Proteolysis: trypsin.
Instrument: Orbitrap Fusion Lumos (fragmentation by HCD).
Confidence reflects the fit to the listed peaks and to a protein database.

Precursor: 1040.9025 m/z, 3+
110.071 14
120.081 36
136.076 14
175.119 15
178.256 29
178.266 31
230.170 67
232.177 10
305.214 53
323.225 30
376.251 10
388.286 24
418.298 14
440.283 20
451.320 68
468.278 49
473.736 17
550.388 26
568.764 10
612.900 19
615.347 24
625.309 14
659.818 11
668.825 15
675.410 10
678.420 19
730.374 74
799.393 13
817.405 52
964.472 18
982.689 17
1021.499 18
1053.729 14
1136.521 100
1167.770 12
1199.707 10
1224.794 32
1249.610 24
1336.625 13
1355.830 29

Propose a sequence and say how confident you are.
  (tmtpro)-YFDSFGDLSSASAIMGNAK(tmtpro)VK(tmtpro)	99%

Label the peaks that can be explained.
120.081 [immonium F]; 136.076 [immonium Y]; 305.214 [whole tag]; 440.283 [a1]; 451.320 [y1]; 468.278 [b1]; 550.388 [y2]; 612.900 [y6^2]; 615.347 [b2]; 675.410 [int(GNAK(tmtpro))]; 678.420 [y7^2]; 730.374 [b3]; 799.393 [b4-H2O]; 817.405 [b4]; 964.472 [b5]; 982.689 [y3]; 1021.499 [b6]; 1053.729 [y4]; 1136.521 [b7]; 1167.770 [y5]; 1224.794 [y6]; 1249.610 [b8]; 1355.830 [y7]

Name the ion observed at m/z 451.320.
The annotation at m/z 451.320 is y1, which stands for the last residue (K), charge 1+.

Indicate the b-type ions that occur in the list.
b1, b2, b3, b4, b5, b6, b7 and b8.